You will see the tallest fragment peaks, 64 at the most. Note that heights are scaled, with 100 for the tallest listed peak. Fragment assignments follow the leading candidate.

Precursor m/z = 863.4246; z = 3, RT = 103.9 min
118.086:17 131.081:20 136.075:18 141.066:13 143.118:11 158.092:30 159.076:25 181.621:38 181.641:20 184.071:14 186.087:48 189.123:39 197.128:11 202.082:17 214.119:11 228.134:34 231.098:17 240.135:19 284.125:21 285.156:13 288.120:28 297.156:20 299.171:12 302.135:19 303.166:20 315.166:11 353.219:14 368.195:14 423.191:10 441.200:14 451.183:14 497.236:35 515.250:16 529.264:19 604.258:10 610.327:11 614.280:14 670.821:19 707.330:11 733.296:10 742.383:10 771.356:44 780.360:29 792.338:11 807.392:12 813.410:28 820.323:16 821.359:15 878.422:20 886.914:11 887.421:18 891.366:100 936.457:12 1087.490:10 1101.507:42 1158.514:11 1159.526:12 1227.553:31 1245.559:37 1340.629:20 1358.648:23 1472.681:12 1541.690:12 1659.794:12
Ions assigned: 118.086 [y(1) +V]; 189.123 [y(2) +A]; 303.166 [y(3) +N]; 159.076 [b(2) +SA]; 288.120 [b(3) +E]; 451.183 [b(4) +Y]; 820.323 [b(7) +MTH]; 891.366 [b(8) +A]; 1101.507 [b(10) +PL]; 1158.514 [b(11) +G]; 1245.559 [b(12) +S]; 1358.648 [b(13) +L]; 1472.681 [b(14) +N]; 780.360 [b(15) 2+ +S]; 886.914 [b(18) 2+ +VGG]; 936.457 [b(19) 2+ +V]; 285.156 [y(3)-H2O]; 141.066 [b(2)-H2O]; 1227.553 [b(12)-H2O]; 614.280 [b(12)-H2O 2+]; 1340.629 [b(13)-H2O]; 670.821 [b(13)-H2O 2+]; 1541.690 [b(15)-H2O]; 771.356 [b(15)-H2O 2+]; 131.081 [a(2)]; 423.191 [a(4)]; 792.338 [a(7)]; 158.092 [internal NA-CO]; 184.071 [internal NS-H2O]; 186.087 [internal NA]; 202.082 [internal NS]; 214.119 [internal VGG]; 228.134 [internal LN]; 231.098 [internal TE]; 284.125 [internal ATE-H2O]; 297.156 [internal SLN-H2O]; 299.171 [internal INA]; 302.135 [internal ATE]; 315.166 [internal SLN]; 136.075 [imm. Y]; 887.421 [b(18) 2+ iso1]; 1159.526 [b(11) iso1]
Proposed peptide: SAEYMTHAPLGSLNSVGGVATEINAV
How sure: 99%
Alternatives: none
Chemical formula: C111H178N30O39S; Calculated monoisotopic mass: 2587.2588 Da; Precursor error: -2.6 ppm; Backbone bonds with an ion: 16 of 25; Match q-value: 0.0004; Source protein: Photosystem II CP43 reaction center protein (psbC, P56778); Location: 392-417; Species: Arabidopsis thaliana; Specificity: one end was not made by the enzyme

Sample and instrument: In terms of species, the sample is from Arabidopsis thaliana. Recorded for this sample: genotype: DCS2 overexpression (YFP tag); treatment: immunoprecipitation bait DCS2 (YFP tag). enzyme=trypsin. The spectra come from Orbitrap Fusion, and fragmentation was by HCD.